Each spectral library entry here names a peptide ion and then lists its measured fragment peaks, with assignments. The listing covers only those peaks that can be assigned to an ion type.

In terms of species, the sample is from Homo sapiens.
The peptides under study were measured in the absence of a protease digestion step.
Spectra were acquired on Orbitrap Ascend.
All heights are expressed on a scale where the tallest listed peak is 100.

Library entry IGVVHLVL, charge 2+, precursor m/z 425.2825
110.0713	11	H immonium
132.1020	7	y1
143.1179	4	a2
171.1129	7	b2
209.1400	3	int VH-CO
213.1601	2	y2-H2O
223.1558	5	int HL-CO
231.1704	6	y2
237.1348	11	int VH
251.1506	18	int HL
270.1814	3	b3
336.2033	12	int VVH
341.2550	2	a4
350.2189	23	int VHL
369.2501	2	b4
393.2248	30	int GVVH
449.2874	19	int VVHL
478.3142	25	a5
481.3138	15	y4
488.2990	1	b5-H2O
506.3089	100	b5
580.3824	7	y5
591.3972	19	a6
619.3932	40	b6
679.4512	4	y6
690.4669	23	a7
718.4606	15	b7
736.4725	44	y7
Probability correct: 99%

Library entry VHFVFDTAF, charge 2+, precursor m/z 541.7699
120.0808	100	F immonium
166.0864	60	y1
237.1225	5	y2
237.1360	5	b2
384.2044	9	b3
483.2715	8	b4
745.3721	7	b6
828.4026	19	b7-H2O
846.4141	11	b7
899.4362	6	b8-H2O
Probability correct: 99%

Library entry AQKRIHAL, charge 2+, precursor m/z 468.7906
110.0713	4	H immonium
132.1023	3	y1
183.0769	1	b2-NH3
203.1395	2	y2
340.1982	2	y3
359.2134	2	b6-NH3^2+
369.2419	1	y6^2+
433.2720	2	y7^2+
460.2812	3	p-NH3^2+
484.2997	2	b4
597.3834	1	b5
609.3848	3	y5
706.4485	10	a6
734.4415	31	b6
737.4788	10	y6
777.4840	14	a7
805.4805	30	b7
936.5760	100	p
Probability correct: 99%

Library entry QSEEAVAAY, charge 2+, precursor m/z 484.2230
136.0757	72	Y immonium
182.0814	100	y1
199.0715	6	b2-NH3
242.1493	9	int AVA
253.1183	29	y2
346.1239	5	int SEE
417.1624	11	int SEEA
457.1564	7	b4-NH3
527.2109	17	b5-H2O
528.1959	7	b5-NH3
545.2213	26	b5
626.2761	14	b6-H2O
627.2643	9	b6-NH3
644.2891	29	b6
697.3168	20	b7-H2O
715.3256	14	b7
768.3505	5	b8-H2O
786.3688	6	b8
Probability correct: 99%

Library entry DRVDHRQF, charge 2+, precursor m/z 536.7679
371.2040	1	b3
486.2311	10	b4
587.3052	12	y4
890.4239	1	b7-NH3
907.4540	2	b7
957.5015	10	y7
1072.5287	100	p
Probability correct: 85%
Not ruled out: NKQDHRGAF 10%